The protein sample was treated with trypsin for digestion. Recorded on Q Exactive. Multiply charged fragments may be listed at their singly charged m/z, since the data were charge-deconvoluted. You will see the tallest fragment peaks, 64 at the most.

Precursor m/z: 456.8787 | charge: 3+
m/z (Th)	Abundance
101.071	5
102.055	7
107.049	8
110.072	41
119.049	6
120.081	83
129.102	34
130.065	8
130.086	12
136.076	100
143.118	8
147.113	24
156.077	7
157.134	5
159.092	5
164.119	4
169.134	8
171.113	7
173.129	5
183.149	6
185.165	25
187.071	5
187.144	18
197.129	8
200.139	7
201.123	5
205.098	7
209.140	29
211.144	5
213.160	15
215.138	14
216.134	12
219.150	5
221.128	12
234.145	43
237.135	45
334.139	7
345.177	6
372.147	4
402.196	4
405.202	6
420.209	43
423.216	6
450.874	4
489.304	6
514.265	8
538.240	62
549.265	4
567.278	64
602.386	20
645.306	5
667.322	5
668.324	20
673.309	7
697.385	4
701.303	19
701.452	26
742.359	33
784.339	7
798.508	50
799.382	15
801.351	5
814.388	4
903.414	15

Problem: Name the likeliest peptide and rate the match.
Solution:
  HVWDYTFGESK [almost certain, 99%]

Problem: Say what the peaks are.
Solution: y1 (147.113); y2 (234.145); y4 (420.209); y5 (567.278); y6 (668.324); b2 (237.135); b3 (423.216); b4 (538.240); b5 (701.303); y1-H2O (129.102); y1-NH3 (130.086); y2-H2O (216.134); y3-H2O (345.177); y4-H2O (402.196); y5-H2O (549.265); b3-H2O (405.202); b6-H2O (784.339); a2 (209.140); a5 (673.309); precursor-H2O 3+ (450.874); int(GE) (187.071); int(FG) (205.098); int(FGE) (334.139); imm(E) (102.055); imm(H) (110.072); imm(F) (120.081); imm(Y) (136.076); imm(W) (159.092)

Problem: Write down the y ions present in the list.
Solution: y1, y2, y4, y5 and y6.

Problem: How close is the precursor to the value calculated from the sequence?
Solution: theoretical_mz=456.8788; error=-0.3 ppm.